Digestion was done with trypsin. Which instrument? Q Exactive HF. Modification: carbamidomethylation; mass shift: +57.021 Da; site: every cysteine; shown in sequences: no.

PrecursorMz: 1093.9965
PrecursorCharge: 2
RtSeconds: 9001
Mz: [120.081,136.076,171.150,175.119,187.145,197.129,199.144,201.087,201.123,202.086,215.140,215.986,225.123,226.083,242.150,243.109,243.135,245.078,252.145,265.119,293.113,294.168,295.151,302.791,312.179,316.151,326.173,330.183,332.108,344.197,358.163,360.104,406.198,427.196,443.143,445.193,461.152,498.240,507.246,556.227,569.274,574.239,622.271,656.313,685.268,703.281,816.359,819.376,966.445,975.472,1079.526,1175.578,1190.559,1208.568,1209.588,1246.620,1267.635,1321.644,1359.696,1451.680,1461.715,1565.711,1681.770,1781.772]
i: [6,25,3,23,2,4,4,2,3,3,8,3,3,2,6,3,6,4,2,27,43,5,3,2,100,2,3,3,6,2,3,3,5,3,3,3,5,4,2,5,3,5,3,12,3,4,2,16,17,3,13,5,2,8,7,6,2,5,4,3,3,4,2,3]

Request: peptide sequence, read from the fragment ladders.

Given a precursor m/z of 1093.9965 and a charge of 2+, the neutral mass equals 2185.978 Da.

Start at 19.018 (water plus a proton) and follow the y series from the C-terminus:
y1 175.119: +156.101 = R
y2 312.179: +137.060 = H
y? 498.240: +186.061 = a mass that would fit W, or A + D, or E + G
y? 569.274: +71.034 = A
y? 656.313: +87.039 = S
y? 819.376: +163.063 = Y
y? 966.445: +147.069 = F
y? 1079.526: +113.081 = L/I
y? 1208.568: +129.042 = E
y? 1321.644: +113.076 = L/I
y? 1565.711: +244.067 = a mass that would fit D + E
y? 1781.772: +216.061 = a mass that would fit D + T, or E + S
From the last y ion to the intact peptide (MH+): 405.21 = a gap that this step does not resolve

b series, reading in from the N-terminus, initial value a proton (1.007):
b2 293.113: +292.106 = a mass that would fit E + Y
b3 406.198: +113.085 = L/I
b4 507.246: +101.048 = T
b5 622.271: +115.025 = D

Combined: [292.106]LTD[244.067]LELFYSA[186.061]HR. These steps give only the mass of each gap. Any L could be I.

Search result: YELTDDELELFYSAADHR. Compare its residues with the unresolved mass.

YE weighs 292.106, for the gap of 292.106.
DE weighs 244.070, for the gap of 244.067.
AD weighs 186.064, for the gap of 186.061.
The peptide's calculated mass is 2185.980 Da.

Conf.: 0.99
Fragment ions:
y1 175.119
y2 312.179
y4 498.240
y5 569.274
y6 656.313
y7 819.376
y8 966.445
y9 1079.526
y10 1208.568
y11 1321.644
y13 1565.711
y15 1781.772
b2 293.113
b3 406.198
b4 507.246
b5 622.271
y2-H2O 294.168
y2-NH3 295.151
y10-H2O 1190.559
a2 265.119
internal LT-CO 187.145
internal LT-H2O 197.129
internal LT 215.140
internal EL-H2O 225.123
internal EL 243.135
internal DE 245.078
internal TDD 332.108
internal DEL 358.163
internal DDE 360.104
internal LTDD 445.193
internal TDDE 461.152
immonium F 120.081
immonium Y 136.076